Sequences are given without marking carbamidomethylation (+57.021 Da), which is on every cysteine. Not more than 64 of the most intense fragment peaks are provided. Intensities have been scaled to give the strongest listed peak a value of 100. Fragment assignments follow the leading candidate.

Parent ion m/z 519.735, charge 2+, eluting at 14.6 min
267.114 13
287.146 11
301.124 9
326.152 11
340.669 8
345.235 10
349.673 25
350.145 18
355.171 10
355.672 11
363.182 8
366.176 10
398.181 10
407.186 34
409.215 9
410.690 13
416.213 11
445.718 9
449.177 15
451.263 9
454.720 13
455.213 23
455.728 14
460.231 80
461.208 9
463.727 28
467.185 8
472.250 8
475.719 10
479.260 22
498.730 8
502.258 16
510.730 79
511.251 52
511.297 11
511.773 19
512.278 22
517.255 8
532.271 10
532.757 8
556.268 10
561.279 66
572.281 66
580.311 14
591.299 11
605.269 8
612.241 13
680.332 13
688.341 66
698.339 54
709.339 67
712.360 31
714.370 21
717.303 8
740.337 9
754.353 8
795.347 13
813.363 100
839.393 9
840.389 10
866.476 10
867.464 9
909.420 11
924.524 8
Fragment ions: [(409.22, "y3 +FSR"), (572.28, "y4 +Y"), (709.34, "y5 +H"), (355.17, "y5++"), (909.42, "y7 +AE"), (455.21, "y7++"), (467.19, "b4"), (410.69, "y6-H2O++"), (449.18, "b4-H2O"), (612.24, "b5-H2O"), (510.73, "parent-H2O++")]
Proposed sequence: EAEHYFSR
Probability correct: 98%
PTMs: none | Theoretical neutral mass: 1037.4567 Da | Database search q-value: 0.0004

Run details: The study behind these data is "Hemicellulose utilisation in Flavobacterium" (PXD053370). Taxon: Flavobacterium sp. F52. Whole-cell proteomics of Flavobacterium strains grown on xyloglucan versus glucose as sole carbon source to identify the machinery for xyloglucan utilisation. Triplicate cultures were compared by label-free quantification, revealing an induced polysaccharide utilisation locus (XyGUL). Conditions of this sample: material: whole cells; medium: minimal A medium with glucose. Cleaved with trypsin. MS instrument: Orbitrap Fusion.